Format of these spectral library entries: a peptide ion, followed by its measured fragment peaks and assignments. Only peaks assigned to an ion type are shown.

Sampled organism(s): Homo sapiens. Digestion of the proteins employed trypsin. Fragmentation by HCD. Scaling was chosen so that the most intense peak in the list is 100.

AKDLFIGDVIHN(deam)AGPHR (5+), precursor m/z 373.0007
peak(110.07, 31) (imm. H);
peak(120.08, 84) (imm. F);
peak(175.12, 19) (y1+);
peak(201.12, 79) (int(DL-CO));
peak(205.12, 10) (y3++);
peak(229.12, 18) (int(DL));
peak(251.15, 15) (int(IH));
peak(253.09, 19) (int(HN(deam)));
peak(269.15, 17) (y5++);
peak(272.12, 28) (int(GDV));
peak(315.17, 14) (b3+);
peak(334.52, 11) (y9+++);
peak(385.21, 18) (int(IGDV));
peak(391.87, 19) (y11+++);
peak(395.19, 100) (y7++);
peak(409.23, 17) (y3+);
peak(428.25, 16) (b4+);
peak(451.74, 39) (y8++);
peak(466.25, 24) (y4+);
peak(501.27, 20) (y9++);
peak(537.29, 49) (y5+);
peak(575.32, 30) (b5+);
peak(587.29, 46) (y11++);
peak(652.32, 60) (y6+);
peak(789.38, 32) (y7+)
Confidence: secure

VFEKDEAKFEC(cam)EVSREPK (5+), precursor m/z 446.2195
peak(120.08, 58) (imm. F);
peak(129.10, 100) (y1-H2O+);
peak(130.09, 18) (y1-NH3+);
peak(147.11, 25) (y1+);
peak(187.11, 16) (y3++);
peak(219.15, 23) (a2+);
peak(244.16, 35) (y2+);
peak(493.91, 10) (y12+++);
peak(502.74, 12) (y8++);
peak(616.34, 24) (y5+);
peak(617.97, 13) (y15+++);
peak(640.80, 23) (y10++);
peak(715.41, 12) (y6+);
peak(740.36, 17) (y12++);
peak(862.40, 10) (y14++)
Confidence: secure